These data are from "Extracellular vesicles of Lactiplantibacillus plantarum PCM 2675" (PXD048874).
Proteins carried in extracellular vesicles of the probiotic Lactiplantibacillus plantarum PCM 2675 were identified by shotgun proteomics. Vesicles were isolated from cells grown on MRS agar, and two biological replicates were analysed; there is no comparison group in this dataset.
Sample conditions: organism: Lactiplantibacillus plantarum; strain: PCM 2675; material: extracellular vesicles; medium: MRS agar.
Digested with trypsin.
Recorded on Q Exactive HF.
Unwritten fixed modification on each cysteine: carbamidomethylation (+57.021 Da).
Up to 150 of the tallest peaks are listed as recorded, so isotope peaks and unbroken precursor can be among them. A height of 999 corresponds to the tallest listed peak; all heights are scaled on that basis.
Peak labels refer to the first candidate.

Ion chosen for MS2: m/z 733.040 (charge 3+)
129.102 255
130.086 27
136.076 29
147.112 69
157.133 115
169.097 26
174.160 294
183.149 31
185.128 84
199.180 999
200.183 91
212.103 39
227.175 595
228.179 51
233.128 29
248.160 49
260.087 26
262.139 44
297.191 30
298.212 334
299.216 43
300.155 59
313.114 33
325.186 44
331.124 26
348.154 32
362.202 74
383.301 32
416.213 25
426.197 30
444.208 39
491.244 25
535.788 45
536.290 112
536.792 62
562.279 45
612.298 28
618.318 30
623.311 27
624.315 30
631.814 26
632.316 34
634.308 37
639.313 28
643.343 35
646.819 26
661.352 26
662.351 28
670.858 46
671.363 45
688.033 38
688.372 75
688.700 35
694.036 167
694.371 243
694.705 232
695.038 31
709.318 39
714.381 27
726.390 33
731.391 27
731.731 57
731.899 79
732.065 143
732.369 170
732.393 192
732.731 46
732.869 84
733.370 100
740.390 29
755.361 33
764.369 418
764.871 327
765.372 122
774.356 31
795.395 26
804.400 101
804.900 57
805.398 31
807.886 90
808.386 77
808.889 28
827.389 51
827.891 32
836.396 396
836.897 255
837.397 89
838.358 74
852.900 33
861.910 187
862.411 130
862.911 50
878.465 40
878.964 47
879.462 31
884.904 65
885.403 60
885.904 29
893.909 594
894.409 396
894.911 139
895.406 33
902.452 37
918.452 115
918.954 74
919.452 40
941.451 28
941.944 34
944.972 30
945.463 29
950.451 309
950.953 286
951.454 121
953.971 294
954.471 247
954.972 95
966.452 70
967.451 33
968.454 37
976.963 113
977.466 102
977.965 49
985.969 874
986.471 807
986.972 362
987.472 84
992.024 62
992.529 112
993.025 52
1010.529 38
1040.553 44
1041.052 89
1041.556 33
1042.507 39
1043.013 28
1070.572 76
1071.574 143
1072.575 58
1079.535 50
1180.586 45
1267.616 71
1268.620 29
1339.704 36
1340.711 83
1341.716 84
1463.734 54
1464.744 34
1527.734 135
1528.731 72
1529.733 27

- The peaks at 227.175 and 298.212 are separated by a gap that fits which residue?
  The spacing comes out at 71.037. That corresponds to alanine (A), residue mass 71.037.

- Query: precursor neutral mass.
  The calculation (m/z − 1.00728) × 3 returns 2196.098 Da.

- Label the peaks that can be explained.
  147.112 [y1 +K], 248.160 [y2 +T], 362.202 [y3 +N], 491.244 [y4 +E], 562.279 [y5 +A], 709.318 [y6 +M(+15.99)], 838.358 [y7 +E], 966.452 [y8 +K], 1079.535 [y9 +L], 1180.586 [y10 +T], 1267.616 [y11 +S], 634.308 [y11 2+], 1527.734 [y13 +PY], 764.369 [y13 2+], 807.886 [y14 2+ +S], 836.396 [y15 2+ +G], 893.909 [y16 2+ +D], 950.451 [y17 2+ +L], 985.969 [y18 2+ +A], 1042.507 [y19 2+ +I], 227.175 [b2 +LI], 298.212 [b3 +A], 918.452 [b17 2+], 129.102 [y1-H2O], 130.086 [y1-NH3], 774.356 [y7-CH4SO], 902.452 [y8-CH4SO], 1463.734 [y13-CH4SO], 732.369 [y13-CH4SO 2+], 755.361 [y13-H2O 2+], 804.400 [y15-CH4SO 2+], 827.389 [y15-H2O 2+], 861.910 [y16-CH4SO 2+], 884.904 [y16-H2O 2+], 941.451 [y17-H2O 2+], 953.971 [y18-CH4SO 2+], 976.963 [y18-H2O 2+], 199.180 [a2], 157.133 [internal-IA-CO], 185.128 [internal-IA], 260.087 [internal-DGS], 300.155 [internal-ALD], 348.154 [internal-SPY], 136.076 [Imm-Y], 200.183 [a2 13C], 228.179 [b2 13C], 299.216 [b3 13C], 732.869 [y13-CH4SO 2+ 13C], 733.370 [y13-CH4SO 2+ 13C2], 764.871 [y13 2+ 13C], 765.372 [y13 2+ 13C2], 804.900 [y15-CH4SO 2+ 13C], 805.398 [y15-CH4SO 2+ 13C2], 808.386 [y14 2+ 13C], 808.889 [y14 2+ 13C2], 827.891 [y15-H2O 2+ 13C], 836.897 [y15 2+ 13C], 837.397 [y15 2+ 13C2], 862.411 [y16-CH4SO 2+ 13C], 862.911 [y16-CH4SO 2+ 13C2], 885.403 [y16-H2O 2+ 13C], 885.904 [y16-H2O 2+ 13C2], 894.409 [y16 2+ 13C], 894.911 [y16 2+ 13C2], 895.406 [y16 2+ 13C3], 918.954 [b17 2+ 13C], 919.452 [b17 2+ 13C2], 941.944 [y17-H2O 2+ 13C], 950.953 [y17 2+ 13C], 951.454 [y17 2+ 13C2], 954.471 [y18-CH4SO 2+ 13C], 954.972 [y18-CH4SO 2+ 13C2], 967.451 [y8 13C], 968.454 [y8 13C2], 977.466 [y18-H2O 2+ 13C], 977.965 [y18-H2O 2+ 13C2], 986.471 [y18 2+ 13C], 986.972 [y18 2+ 13C2], 987.472 [y18 2+ 13C3], 1043.013 [y19 2+ 13C], 1268.620 [y11 13C], 1464.744 [y13-CH4SO 13C], 1528.731 [y13 13C], 1529.733 [y13 13C2]

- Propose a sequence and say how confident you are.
  LIALDGSPYSTLKEM(+15.99)AENTK (99%)

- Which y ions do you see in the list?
  y1, y2, y3, y4, y5, y6, y7, y8, y9, y10, y11, y13, y14, y15, y16, y17, y18 and y19.

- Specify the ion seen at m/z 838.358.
  Peak m/z 838.358 -> y7: the last 7 residues (EMAENTK), charge 1+.

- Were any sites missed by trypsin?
  1 in total, after K13.